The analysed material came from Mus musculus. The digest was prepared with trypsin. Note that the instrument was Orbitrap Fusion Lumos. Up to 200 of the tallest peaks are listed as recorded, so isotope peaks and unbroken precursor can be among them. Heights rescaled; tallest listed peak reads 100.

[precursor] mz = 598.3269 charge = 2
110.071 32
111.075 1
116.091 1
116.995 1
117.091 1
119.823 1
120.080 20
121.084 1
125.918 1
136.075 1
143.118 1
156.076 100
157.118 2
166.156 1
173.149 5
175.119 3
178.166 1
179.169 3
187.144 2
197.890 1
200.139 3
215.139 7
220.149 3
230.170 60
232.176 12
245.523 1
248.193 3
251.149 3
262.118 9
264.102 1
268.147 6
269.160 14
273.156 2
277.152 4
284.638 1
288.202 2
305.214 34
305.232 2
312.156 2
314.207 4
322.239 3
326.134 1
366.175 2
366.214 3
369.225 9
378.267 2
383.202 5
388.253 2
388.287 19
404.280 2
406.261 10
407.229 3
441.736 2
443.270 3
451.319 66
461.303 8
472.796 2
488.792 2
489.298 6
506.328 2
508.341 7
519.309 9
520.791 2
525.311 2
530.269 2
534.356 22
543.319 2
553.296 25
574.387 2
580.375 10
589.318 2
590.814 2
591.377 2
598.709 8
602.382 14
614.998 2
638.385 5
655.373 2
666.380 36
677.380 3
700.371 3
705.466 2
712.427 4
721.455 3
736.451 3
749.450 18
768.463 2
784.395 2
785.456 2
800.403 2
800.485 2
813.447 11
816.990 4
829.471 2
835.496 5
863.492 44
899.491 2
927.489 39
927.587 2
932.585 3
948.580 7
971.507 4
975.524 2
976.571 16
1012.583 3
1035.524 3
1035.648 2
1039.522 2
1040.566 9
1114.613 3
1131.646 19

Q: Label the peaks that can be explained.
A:
  156.076 y1+
  269.160 y2+
  383.202 y3+
  530.269 y4+
  406.261 b1+
  553.296 b2+
  666.380 b3+
  813.447 b4+
  927.489 b5+
  1040.566 b6+
  251.149 y2-H2O+
  366.175 y3-NH3+
  489.298 b2-CH4SO+
  602.382 b3-CH4SO+
  749.450 b4-CH4SO+
  863.492 b5-CH4SO+
  976.571 b6-CH4SO+
  378.267 a1+
  638.385 a3+
  785.456 a4+
  899.491 a5+
  1012.583 a6+
  589.318 precursor-H2O++
  110.071 imm(H)
  120.080 imm(F)
  305.214 tag ion
  111.075 imm(H) isotope
  121.084 imm(F) isotope

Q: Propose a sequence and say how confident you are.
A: [TMTpro]-TM[Oxidation]LFNIH
Confidence in the match: 99%

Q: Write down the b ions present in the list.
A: b1, b2, b3, b4, b5 and b6.

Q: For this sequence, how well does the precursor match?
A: m/z (calc) = 598.3269; error = +0.1 ppm.

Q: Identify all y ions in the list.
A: y1, y2, y3 and y4.

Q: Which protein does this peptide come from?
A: Glycerol kinase 2 (Gk2, Q9WU65), residues 205 to 211; number of other genes with the same peptide: 2.